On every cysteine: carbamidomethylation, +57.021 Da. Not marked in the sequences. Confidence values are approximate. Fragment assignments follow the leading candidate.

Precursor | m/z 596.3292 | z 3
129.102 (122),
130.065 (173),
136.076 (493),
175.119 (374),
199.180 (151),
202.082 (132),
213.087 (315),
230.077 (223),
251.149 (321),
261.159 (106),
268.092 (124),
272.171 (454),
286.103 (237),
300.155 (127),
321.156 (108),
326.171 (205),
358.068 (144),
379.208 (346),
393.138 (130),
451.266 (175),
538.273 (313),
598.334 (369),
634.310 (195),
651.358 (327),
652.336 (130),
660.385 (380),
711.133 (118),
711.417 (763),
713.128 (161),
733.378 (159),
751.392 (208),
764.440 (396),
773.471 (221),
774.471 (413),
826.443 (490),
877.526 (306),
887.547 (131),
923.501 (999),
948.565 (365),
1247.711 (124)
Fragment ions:
m/z 175.119: y1+ +R
m/z 451.266: y3+ +LY
m/z 598.334: y4+ +F
m/z 711.417: y5+ +L
m/z 826.443: y6+ +D
m/z 923.501: y7+ +P
m/z 251.149: b2+ +LH
m/z 379.208: b3+ +Q
m/z 751.392: b6+ +WSV
m/z 321.156: y2-NH3+
m/z 634.310: b5-H2O+
m/z 733.378: b6-H2O+
m/z 213.087: int PD
m/z 261.159: int LF
m/z 326.171: int LPD
m/z 136.076: Y immonium
Possible identities:
#1 LHQWSVLPDLFLYR (prob. 90%)
Precursor mass error: +5.1 ppm
Explained intensity: 51%
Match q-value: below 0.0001
Protein: Small ribosomal subunit protein uS2 (A0A3Q0KTS6)
Location: 192-205
Protein's organism: Schistosoma mansoni
Precursor neutral mass: 1785.966 Da
Residues the ladder does not order: L1-H2, W4-V6, L12-Y13
Probably co-isolated: NDYFGELALILHEPR (3+), giving b2+ 230.077, y2+ 272.171, b3+ 393.138, y4+ 538.273, y5+ 651.358, y6+ 764.440, y7+ 877.526, y8+ 948.565, y11+ 1247.711

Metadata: The sample analysed here came from Schistosoma mansoni. Sample details: material: male posterior third (back end); time: adult, 45 days after mouse infection; sex: male. The digest was prepared with trypsin.